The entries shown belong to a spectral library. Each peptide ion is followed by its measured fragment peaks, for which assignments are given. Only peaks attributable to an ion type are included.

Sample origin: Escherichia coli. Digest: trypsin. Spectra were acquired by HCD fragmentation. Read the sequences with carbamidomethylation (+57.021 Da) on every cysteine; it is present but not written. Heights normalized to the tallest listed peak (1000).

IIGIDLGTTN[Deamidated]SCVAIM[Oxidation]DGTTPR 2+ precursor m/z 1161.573
```text
143.118; 148 [internal IG-CO]
171.112; 112 [internal IG]
175.118; 63 [y1]
199.180; 555 [a2]
201.123; 96 [internal ID-CO]
227.175; 377 [b2]
229.117; 118 [internal ID]
255.145; 81 [y2-NH3]
272.171; 260 [y2]
284.196; 592 [b3]
286.140; 352 [internal GID]
342.202; 84 [internal IDL]
356.190; 72 [y3-NH3]
373.218; 106 [y3]
399.223; 502 [internal IGID]
484.315; 147 [a5]
494.293; 79 [b5-H2O]
512.308; 324 [b5]
531.288; 1000 [y5]
646.318; 193 [y6]
729.353; 192 [y7-CH4SO]
793.350; 324 [y7]
906.434; 238 [y8]
913.475; 300 [y9-CH4SO]
977.474; 434 [y9]
1076.533; 160 [y10]
1236.566; 123 [y11]
1259.607; 385 [y12-CH4SO]
1323.600; 274 [y12]
1374.624; 211 [y13-CH4SO]
1438.626; 218 [y13]
1475.673; 272 [y14-CH4SO]
1539.669; 259 [y14]
1633.749; 455 [y16-CH4SO]
1640.706; 157 [y15]
1697.742; 407 [y16]
1925.846; 166 [y18]
```
Match confidence: firm